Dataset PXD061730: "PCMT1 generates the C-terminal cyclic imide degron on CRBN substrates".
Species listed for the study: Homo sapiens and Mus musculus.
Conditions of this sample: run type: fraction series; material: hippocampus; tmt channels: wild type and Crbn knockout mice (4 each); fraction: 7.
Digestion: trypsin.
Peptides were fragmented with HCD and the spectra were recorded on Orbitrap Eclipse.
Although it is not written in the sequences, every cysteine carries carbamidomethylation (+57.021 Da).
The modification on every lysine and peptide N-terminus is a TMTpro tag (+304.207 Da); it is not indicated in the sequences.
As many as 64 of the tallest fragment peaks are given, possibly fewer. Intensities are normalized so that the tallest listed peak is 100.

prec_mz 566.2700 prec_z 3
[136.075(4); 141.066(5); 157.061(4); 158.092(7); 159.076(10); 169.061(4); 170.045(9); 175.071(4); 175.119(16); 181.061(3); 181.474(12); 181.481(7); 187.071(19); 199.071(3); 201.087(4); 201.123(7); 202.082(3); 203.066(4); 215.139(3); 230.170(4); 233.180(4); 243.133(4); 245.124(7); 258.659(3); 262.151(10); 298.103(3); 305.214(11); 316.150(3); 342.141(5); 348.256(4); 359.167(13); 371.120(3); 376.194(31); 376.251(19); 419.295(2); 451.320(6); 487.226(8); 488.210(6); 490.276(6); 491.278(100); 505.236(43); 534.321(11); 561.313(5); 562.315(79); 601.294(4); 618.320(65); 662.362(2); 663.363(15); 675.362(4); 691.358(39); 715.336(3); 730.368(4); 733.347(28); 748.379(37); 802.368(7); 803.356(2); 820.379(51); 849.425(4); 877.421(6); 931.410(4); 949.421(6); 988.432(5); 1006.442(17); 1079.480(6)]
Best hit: ADAEGESDLENSR
Posterior probability: 99%
Calculated mass: 1695.7872 Da | Mass error: +0.6 ppm | Intensity explained: 87% | Bonds covered: 12 of 12 | Precursor neutral mass: 1695.788 Da
Marked peaks:
[136.075(4) <?>; 141.066(5) <?>; 157.061(4) <?>; 158.092(7) <y1-NH3>; 159.076(10) <int. DA-CO>; 169.061(4) <?>; 170.045(9) <?>; 175.071(4) <int. SD-CO>; 175.119(16) <y1>; 181.061(3) <?>; 181.474(12) <?>; 181.481(7) <?>; 187.071(19) <int. DA>; 199.071(3) <?>; 201.087(4) <int. AE>; 201.123(7) <?>; 202.082(3) <int. NS>; 203.066(4) <int. SD>; 215.139(3) <int. LE-CO>; 230.170(4) <?>; 233.180(4) <?>; 243.133(4) <int. LE>; 245.124(7) <y2-NH3>; 258.659(3) <?>; 262.151(10) <y2>; 298.103(3) <?>; 305.214(11) <cleaved tag>; 316.150(3) <int. SDL>; 342.141(5) <?>; 348.256(4) <a1>; 359.167(13) <y3-NH3>; 371.120(3) <?>; 376.194(31) <y3>; 376.251(19) <b1>; 419.295(2) <?>; 451.320(6) <?>; 487.226(8) <y4-H2O>; 488.210(6) <y4-NH3>; 490.276(6) <?>; 491.278(100) <b2>; 505.236(43) <y4>; 534.321(11) <a3>; 561.313(5) <?>; 562.315(79) <b3>; 601.294(4) <y5-NH3>; 618.320(65) <y5>; 662.362(2) <?>; 663.363(15) <a4>; 675.362(4) <?>; 691.358(39) <b4>; 715.336(3) <y6-H2O>; 730.368(4) <b5-H2O>; 733.347(28) <y6>; 748.379(37) <b5>; 802.368(7) <y7-H2O>; 803.356(2) <y7-NH3>; 820.379(51) <y7>; 849.425(4) <a6>; 877.421(6) <b6>; 931.410(4) <y8-H2O>; 949.421(6) <y8>; 988.432(5) <y9-H2O>; 1006.442(17) <y9>; 1079.480(6) <b8>]